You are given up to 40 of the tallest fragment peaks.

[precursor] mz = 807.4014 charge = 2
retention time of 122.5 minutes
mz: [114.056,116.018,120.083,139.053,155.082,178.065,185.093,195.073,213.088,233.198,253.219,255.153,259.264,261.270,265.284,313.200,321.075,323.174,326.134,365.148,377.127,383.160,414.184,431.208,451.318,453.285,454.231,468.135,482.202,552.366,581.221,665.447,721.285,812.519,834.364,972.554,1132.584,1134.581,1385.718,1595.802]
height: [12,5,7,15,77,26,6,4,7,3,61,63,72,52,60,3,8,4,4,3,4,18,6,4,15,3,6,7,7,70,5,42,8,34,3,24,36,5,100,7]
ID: (ac)-ADPGVC(cam)C(cam)FITK(tmtpro)
Confidence: 0.99
Next best: nothing close
Molecular formula: C64[13C]7H113N15[15N]2O21S2
Precursor mass error: -1.9 ppm
Intensity explained: 52%
Cleavages seen: 10 of 10
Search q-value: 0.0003
Residues the ladder does not order: none
Fragment annotation:
114.056,b1
120.083,imm. F
155.082,int PG
185.093,int DP-CO
213.088,int DP
326.134,b3
365.148,b4-H2O
383.160,b4
451.318,y1
468.135,int C(cam)C(cam)F
552.366,y2
581.221,int C(cam)C(cam)FI
665.447,y3
812.519,y4
972.554,y5
1132.584,y6
1385.718,y9

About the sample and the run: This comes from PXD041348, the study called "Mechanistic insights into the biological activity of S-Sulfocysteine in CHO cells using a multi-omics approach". The material is from Cricetulus griseus. The sample: run type: fraction series; strain: CHO-K1 GS; material: cells; extract: tryptic peptides, high pH reversed-phase fraction; fraction: fraction 2. Enzyme: trypsin. Analysis was carried out on timsTOF Pro.